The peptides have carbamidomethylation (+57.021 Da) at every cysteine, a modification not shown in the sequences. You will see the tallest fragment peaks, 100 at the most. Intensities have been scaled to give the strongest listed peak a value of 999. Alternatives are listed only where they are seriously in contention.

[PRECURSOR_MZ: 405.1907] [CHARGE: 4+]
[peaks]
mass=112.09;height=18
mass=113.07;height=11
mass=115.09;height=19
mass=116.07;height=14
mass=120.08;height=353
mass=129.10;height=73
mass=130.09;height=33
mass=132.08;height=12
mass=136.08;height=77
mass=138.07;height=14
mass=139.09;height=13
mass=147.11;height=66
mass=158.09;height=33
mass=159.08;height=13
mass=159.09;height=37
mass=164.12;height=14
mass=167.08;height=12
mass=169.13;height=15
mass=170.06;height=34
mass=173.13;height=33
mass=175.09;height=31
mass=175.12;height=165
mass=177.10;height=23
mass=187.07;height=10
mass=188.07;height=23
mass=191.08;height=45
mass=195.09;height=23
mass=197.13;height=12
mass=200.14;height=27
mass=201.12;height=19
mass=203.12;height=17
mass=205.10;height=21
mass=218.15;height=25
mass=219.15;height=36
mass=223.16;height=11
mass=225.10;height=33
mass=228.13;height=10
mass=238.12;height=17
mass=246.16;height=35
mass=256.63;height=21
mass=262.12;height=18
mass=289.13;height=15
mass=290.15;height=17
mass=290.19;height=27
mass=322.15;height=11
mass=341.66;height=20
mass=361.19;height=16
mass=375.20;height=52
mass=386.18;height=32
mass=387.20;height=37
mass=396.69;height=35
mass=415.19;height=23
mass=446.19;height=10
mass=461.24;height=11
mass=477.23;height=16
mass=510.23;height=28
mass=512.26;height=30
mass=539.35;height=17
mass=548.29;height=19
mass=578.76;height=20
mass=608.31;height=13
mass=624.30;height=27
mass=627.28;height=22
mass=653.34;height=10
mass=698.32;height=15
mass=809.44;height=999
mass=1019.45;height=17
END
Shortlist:
- FNLSHGTYADHEAR	almost certain
PTMs: none; Formula: C70H100N22O23; Monoisotopic mass: 1616.7332 Da; Matched intensity: 30%; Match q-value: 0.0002; Source protein: Pyruvate kinase (pyk2, A0ABY3Z8J8); Residues whose order the peaks leave open: F1-N2, L3-S4, G6-Y8
Fragment ions:
imm F	120.08
y1	175.12
imm Y	136.08
y2	246.16
y1-NH3	158.09
y10+++	386.18
y4	512.26
y9++	510.23
b11+++	415.19
y5	627.28
y4++	256.63
y10++	578.76
b2	262.12
imm R-NH3	112.09
y9	1019.45
y6	698.32

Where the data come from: The sample originates from Streptomyces rimosus subsp. rimosus. Recorded for this sample: material: cells. Protease used: trypsin. Spectra were acquired on Q Exactive HF. Note that fragments of known charge are reported as if singly charged.